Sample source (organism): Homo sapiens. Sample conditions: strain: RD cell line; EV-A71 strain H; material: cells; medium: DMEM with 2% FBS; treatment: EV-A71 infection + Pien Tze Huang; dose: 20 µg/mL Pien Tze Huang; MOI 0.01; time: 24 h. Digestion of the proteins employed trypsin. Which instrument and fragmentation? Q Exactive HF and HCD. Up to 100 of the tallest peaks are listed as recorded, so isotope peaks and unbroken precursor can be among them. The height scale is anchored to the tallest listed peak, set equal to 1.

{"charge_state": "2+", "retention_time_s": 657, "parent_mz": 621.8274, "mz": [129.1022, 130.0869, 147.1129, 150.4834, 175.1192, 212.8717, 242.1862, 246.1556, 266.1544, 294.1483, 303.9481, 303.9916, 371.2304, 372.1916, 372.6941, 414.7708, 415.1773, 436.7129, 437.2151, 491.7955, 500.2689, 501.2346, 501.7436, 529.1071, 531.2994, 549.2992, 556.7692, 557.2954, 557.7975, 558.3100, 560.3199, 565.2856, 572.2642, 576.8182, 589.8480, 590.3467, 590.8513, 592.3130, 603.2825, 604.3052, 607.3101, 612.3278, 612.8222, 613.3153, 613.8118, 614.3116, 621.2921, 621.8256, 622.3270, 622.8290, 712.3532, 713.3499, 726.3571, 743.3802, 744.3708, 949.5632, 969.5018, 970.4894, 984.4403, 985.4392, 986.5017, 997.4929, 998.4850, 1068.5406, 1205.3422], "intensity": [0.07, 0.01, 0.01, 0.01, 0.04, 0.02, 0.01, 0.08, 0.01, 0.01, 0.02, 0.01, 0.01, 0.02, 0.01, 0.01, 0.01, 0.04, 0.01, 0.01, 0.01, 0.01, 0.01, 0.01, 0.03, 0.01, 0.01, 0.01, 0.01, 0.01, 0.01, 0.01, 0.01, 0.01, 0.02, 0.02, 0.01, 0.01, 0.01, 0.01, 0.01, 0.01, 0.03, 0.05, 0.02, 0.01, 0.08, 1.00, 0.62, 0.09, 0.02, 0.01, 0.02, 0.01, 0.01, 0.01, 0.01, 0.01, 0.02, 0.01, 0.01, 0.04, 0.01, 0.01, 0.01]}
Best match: LKEEPDREAR
Certainty: 99%
Other possibilities: none
Mods: none; Chemical formula: C51H87N17O19; Error: +3.1 ppm; Share of listed intensity explained: 83%; Bonds covered: 7 of 9; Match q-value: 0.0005; Protein match: DNA (cytosine-5)-methyltransferase 1 (DNMT1, P26358); Residues: 258-267; Measured neutral mass: 1241.640 Da
Assigned peaks: y1 (175.1192), b2 (242.1862), y2 (246.1556), b3 (371.2304), y6++ (372.1916), y6++ 13C (372.6941), y7++ (436.7129), y7++ 13C (437.2151), b4 (500.2689), y8++ (501.2346), y4 (531.2994), y9-NH3++ (556.7692), y9++ (565.2856), p-H2O++ (612.8222), p-NH3++ (613.3153), p-NH3++ 13C (613.8118), p-NH3++ 13C2 (614.3116), p++ (621.8256), p++ 13C (622.3270), p++ 13C2 (622.8290), b6 (712.3532), b6 13C (713.3499), y6-NH3 (726.3571), y6 (743.3802), a8 (969.5018), y8-NH3 (984.4403), y8-NH3 13C (985.4392), b8 (997.4929), b9 (1068.5406)